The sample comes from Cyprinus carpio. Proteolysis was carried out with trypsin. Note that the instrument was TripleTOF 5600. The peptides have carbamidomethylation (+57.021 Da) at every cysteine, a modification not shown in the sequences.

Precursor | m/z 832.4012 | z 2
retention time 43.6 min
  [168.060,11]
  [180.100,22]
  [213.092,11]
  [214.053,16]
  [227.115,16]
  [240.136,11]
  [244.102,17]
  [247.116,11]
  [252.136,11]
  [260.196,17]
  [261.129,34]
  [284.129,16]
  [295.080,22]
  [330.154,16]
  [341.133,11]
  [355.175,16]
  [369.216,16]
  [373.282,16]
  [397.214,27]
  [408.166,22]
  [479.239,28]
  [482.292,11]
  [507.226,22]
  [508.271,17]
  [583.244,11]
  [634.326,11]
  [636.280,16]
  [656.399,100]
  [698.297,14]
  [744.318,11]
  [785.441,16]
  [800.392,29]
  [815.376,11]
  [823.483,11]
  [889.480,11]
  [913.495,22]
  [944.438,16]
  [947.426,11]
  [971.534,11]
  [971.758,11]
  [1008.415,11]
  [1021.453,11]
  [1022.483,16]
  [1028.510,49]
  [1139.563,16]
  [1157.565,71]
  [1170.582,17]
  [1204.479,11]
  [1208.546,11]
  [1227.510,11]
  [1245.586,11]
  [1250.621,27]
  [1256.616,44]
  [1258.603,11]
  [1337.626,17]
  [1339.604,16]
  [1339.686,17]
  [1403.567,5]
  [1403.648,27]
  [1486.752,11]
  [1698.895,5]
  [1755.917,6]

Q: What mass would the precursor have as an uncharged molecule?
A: First m/z − 1.00728, then × 2: 1662.788 Da.

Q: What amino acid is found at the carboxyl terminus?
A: The residue is lysine (K).

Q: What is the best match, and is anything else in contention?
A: LM[+15.9949]M[+15.9949]VEDGAEPDALIK
Probability: 99%

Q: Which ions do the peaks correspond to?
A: y2 at 260.196; y3 at 373.282; y6 at 656.399; y7 at 785.441; y9 at 913.495; y10 at 1028.510; y11 at 1157.565; y12 at 1256.616; y13 at 1403.648; b2 at 261.129; b3 at 408.166; b4 at 507.226; b5 at 636.280; b9 at 1008.415; y11-H2O at 1139.563; b7-CH4SO at 744.318; a4 at 479.239; internal M[+15.9949]M[+15.9949] at 295.080

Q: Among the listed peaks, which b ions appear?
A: b2, b3, b4, b5 and b9.

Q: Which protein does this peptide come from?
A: Macrophage-capping protein (A0A8C2PS22), residues 241 to 255 (not unique: other genes encoding it, 25).

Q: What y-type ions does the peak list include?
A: y2, y3, y6, y7, y9, y10, y11, y12 and y13.

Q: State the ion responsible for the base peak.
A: The peak at m/z 656.399 comes from y6, that is, the last 6 residues (PDALIK), charge 1+.